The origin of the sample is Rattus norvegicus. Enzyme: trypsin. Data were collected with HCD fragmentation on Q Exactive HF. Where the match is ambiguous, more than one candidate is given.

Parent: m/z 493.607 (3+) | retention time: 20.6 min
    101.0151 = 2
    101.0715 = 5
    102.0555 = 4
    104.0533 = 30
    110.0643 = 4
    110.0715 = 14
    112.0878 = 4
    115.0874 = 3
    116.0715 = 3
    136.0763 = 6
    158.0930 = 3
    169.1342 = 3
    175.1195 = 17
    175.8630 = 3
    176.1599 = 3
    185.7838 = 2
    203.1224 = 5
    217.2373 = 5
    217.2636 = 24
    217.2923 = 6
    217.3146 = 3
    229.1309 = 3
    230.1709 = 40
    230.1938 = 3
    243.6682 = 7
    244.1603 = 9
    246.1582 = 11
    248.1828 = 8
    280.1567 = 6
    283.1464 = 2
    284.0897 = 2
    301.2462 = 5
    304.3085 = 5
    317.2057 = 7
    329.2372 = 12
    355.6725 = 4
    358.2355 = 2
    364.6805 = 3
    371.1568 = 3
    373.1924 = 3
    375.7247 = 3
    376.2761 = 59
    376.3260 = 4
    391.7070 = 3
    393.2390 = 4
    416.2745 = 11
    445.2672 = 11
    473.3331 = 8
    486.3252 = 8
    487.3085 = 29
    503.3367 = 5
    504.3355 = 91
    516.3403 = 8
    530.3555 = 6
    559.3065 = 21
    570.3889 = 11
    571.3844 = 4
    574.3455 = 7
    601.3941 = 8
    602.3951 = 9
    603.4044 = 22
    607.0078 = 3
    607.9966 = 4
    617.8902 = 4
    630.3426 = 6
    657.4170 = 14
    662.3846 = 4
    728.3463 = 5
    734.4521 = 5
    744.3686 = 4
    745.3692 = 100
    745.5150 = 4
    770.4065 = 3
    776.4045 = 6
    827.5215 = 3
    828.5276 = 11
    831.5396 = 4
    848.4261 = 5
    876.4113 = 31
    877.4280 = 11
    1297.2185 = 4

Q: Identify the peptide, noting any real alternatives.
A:
* [+229.1629]-SQNADMVQK[+229.1629] | 99%

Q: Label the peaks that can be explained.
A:
- immonium Q, 101.0715
- immonium M, 104.0533
- cleaved tag, 230.1709
- y2-NH3++, 244.1603
- b1+, 317.2057
- y1+, 376.2761
- b2+, 445.2672
- y2-H2O+, 486.3252
- y2-NH3+, 487.3085
- y2+, 504.3355
- b3+, 559.3065
- y3+, 603.4044
- b4+, 630.3426
- b5-NH3+, 728.3463
- y4+, 734.4521
- b5+, 745.3692
- b6+, 876.4113

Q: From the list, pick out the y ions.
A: y1, y2, y3 and y4.